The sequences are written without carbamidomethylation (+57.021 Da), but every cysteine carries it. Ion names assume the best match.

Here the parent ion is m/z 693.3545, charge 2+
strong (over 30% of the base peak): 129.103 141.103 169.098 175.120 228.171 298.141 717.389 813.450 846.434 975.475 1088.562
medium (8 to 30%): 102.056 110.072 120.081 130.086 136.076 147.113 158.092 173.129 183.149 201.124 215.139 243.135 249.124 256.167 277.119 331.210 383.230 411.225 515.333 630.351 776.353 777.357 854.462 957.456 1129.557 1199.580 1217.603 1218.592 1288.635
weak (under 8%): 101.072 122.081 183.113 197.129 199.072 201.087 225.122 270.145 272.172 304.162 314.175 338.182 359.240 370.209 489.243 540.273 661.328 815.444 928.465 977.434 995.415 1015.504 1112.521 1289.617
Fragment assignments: y1 +R 175.12, y3 +GV 331.21, y5 +AL 515.33, y7 +SD 717.39, y8 +E 846.43, y9 +E 975.48, y10 +L 1088.56, y11 +E 1217.60, y12 +A 1288.64, b2 +PA 169.10, b3 +E 298.14, b4 +L 411.23, b5 +E 540.27, b11 1112.52, y1-NH3 158.09, a2 141.10, a3 270.15, a4 383.23, int AE 201.09, int EL-CO 215.14, int EL-H2O 225.12, int EL 243.14, int AEL 314.18, Imm-E 102.06
Suggested sequence: PAELEESDALGVR
Posterior probability: 99%
Other contenders: none
Monoisotopic mass: 1384.6834 Da; Error: +7.9 ppm; Share of listed intensity explained: 47%; Backbone bonds with an ion: 10 of 12; Protein match: Isopentenyl-diphosphate Delta-isomerase 1 (IDI1, Q13907); Neutral mass: 1384.694 Da; Residues the ladder does not order: S7-D8, A9-L10

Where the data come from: The sample derives from Homo sapiens. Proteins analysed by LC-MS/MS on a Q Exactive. Experimental condition: method: Q Exactive, LC-MS/MS. Fragmentation: HCD.